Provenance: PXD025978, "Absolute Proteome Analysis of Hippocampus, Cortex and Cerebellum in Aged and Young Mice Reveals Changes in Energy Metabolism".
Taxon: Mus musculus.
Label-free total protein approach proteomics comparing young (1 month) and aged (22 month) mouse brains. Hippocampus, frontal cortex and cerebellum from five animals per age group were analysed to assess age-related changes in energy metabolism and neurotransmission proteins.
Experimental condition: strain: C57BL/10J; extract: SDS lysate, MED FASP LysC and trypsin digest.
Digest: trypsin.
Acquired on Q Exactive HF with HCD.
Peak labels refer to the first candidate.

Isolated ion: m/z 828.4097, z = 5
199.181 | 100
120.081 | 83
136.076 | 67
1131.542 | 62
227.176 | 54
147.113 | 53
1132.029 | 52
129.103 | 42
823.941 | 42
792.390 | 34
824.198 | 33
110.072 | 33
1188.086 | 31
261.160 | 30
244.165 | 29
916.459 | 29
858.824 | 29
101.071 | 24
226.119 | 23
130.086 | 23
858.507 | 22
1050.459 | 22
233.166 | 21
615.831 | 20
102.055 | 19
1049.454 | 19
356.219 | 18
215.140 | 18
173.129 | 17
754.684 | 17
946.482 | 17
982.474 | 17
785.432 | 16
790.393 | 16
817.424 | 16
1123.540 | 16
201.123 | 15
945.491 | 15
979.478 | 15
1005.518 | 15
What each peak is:
mz,ion
199.181,a2
120.081,imm(F)
136.076,imm(Y)
1131.542,y19^2+
227.176,b2
147.113,y1
129.103,y1-18
792.390,y13^2+
110.072,imm(H)
1188.086,y20^2+
916.459,y15^2+
101.071,imm(Q)
226.119,int(PQ)
130.086,y1-17
102.055,imm(E)
356.219,b3
754.684,y19^3+
790.393,b14^2+
1005.518,b9-64
Putative peptide: LLEMNLM[+15.9949]HAPQVADAILGNQMFTHYDRAHIAQLCEK (prob. 35%) or LLEM[+15.9949]NLMHAPQVADAILGNQMFTHYDRAHIAQLCEK (prob. 25%) or none of these (prob. 40%)
The peaks do not settle the modification site.
Precursor neutral mass: 4137.012 Da